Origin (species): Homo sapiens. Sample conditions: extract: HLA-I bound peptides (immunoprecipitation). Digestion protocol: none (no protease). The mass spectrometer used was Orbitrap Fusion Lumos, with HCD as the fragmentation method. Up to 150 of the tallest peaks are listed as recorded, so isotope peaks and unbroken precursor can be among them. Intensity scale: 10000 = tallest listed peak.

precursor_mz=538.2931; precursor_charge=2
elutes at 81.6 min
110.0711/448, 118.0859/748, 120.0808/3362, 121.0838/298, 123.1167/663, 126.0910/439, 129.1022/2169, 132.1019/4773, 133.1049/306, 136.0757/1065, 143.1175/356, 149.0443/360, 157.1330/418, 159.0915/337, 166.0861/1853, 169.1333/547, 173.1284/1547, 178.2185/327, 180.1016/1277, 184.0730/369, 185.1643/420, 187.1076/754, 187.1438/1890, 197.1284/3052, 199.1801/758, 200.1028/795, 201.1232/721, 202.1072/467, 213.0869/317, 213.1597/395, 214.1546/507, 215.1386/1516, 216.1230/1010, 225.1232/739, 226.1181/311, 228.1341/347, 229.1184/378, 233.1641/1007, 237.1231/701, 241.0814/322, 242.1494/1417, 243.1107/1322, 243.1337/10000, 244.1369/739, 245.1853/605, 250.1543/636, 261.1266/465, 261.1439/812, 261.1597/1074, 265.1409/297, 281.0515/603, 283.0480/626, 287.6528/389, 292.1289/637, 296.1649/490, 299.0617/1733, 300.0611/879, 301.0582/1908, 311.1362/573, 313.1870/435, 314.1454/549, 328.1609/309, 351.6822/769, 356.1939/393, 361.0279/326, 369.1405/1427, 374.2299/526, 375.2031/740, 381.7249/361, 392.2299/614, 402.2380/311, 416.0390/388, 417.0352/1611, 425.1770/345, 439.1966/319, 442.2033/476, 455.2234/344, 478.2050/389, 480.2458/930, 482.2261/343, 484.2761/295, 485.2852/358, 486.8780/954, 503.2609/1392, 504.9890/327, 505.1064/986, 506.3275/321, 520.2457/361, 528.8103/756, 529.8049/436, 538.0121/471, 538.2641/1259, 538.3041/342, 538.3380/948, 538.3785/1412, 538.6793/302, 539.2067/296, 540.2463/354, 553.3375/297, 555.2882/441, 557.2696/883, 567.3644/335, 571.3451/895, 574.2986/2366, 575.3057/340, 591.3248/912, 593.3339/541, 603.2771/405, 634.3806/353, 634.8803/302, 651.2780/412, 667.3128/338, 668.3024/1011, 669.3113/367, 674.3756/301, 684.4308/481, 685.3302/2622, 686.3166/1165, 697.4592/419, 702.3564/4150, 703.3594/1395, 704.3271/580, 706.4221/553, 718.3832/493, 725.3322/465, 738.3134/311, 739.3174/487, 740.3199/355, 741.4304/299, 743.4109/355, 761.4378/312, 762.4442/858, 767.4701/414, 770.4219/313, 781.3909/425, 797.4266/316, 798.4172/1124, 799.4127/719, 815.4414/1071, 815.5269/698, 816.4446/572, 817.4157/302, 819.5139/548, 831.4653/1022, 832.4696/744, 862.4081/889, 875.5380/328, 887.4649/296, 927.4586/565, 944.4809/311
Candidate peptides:
- FLNQAQIEL (0.99)
Mods: none
Elemental formula: C49H78N12O15
Precursor error: +0.6 ppm
Explained intensity: 35%
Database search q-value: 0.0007
Protein match: Dual specificity tyrosine-phosphorylation-regulated kinase 1B (DYRK1B, Q9Y463)
Taxon: Homo sapiens
Precursor neutral mass: 1074.572 Da
Order not shown by the fragments: F1-L2
Explained peaks: immonium F (120.0808); immonium F M+1 (121.0838); y1 (132.1019); y1 M+1 (133.1049); a2 (233.1641); y2-H2O (243.1337); y2-H2O M+1 (244.1369); y2 (261.1439); b2 (261.1597); internal AQI (313.1870); internal NQA (314.1454); internal QAQ (328.1609); internal LNQ (356.1939); y3 (374.2299); b3 (375.2031); internal NQAQ (442.2033); y4-H2O (484.2761); b4 (503.2609); b5-NH3 (557.2696); b5 (574.2986); b5 M+1 (575.3057); b6-NH3 (685.3302); b6 (702.3564); b6 M+1 (703.3594); b7-H2O (797.4266); b7-NH3 (798.4172); b7 (815.4414); b7 M+1 (816.4446); b8-NH3 (927.4586); b8 (944.4809)